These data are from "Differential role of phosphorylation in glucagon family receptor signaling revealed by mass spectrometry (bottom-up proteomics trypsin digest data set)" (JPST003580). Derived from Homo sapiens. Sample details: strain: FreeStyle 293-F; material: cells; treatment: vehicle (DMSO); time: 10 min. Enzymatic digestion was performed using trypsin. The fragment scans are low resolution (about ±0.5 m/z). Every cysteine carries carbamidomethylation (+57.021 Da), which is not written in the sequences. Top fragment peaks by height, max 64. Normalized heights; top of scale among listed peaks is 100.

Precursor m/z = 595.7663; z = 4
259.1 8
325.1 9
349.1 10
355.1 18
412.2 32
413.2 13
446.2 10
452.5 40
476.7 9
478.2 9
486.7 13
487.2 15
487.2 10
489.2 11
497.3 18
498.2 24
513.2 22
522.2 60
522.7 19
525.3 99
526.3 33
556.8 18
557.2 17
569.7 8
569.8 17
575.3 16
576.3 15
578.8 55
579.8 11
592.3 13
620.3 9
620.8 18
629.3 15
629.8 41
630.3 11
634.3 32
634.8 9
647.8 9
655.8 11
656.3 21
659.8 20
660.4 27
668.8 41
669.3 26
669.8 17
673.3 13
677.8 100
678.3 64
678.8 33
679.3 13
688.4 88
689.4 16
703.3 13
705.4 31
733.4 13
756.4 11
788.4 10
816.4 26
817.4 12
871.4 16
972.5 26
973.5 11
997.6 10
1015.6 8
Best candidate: YGYLHLYDLESGVCICM[Oxidation]N[Deamidated]R - 45%; alternatively YGYLHLYDLESGVCICM[Oxidation]NR as its M+1 isotope - 35%; alternatively NLANEFRCYVNYDSGLDCGI - 5%
Measured neutral mass: 2379.036 Da
Matched peaks (top candidate): 497.3 -> b4, 513.2 -> b8++, 557.2 -> y9++, 569.8 -> b9++, 634.3 -> b5 or b10++, 668.8 -> b11-H2O++, 677.8 -> b11++, 972.5 -> b16++